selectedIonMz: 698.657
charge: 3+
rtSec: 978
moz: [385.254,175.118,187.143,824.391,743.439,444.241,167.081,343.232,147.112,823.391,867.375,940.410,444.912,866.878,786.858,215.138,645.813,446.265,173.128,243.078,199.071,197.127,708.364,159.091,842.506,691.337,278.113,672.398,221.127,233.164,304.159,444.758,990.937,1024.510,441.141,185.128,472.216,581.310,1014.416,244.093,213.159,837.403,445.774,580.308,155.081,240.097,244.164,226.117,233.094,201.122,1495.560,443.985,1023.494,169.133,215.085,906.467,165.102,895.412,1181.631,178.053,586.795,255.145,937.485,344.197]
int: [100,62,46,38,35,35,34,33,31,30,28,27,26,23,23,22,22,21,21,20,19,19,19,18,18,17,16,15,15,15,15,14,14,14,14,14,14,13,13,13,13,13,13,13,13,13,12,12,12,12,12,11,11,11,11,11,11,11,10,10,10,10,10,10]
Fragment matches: 159.091 = immonium W; 175.118 = y1; 187.143 = a2; 197.127 = b2-H2O; 215.138 = b2; 344.197 = b3-H2O; 385.254 = y3; 586.795 = y9(2+); 786.858 = y12(2+); 866.878 = y13(2+); 867.375 = y13(2+) isotope; 940.410 = y14(2+); 990.937 = y15(2+)
Proposed peptide: ITFC(cam)C(cam)PE(me)SWNERDPIR (prob. 30%) / ITFC(cam)C(cam)PESWNERD(me)PIR (prob. 5%) / something unlisted (prob. 65%)
Positional isomers that this scan does not fully resolve.

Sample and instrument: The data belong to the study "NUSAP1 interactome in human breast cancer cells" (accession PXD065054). Species sampled: Homo sapiens. Conditions of this sample: strain: MDA-MB-231; material: cell lysate; genotype: stable Flag-NUSAP1 expression; health: triple-negative breast cancer; treatment: MG132; dose: 10 µM; time: 6 h; extract: anti-Flag immunoprecipitation. Proteins were subjected to digestion with trypsin. MS2 spectra: HCD, acquired on Q Exactive HF.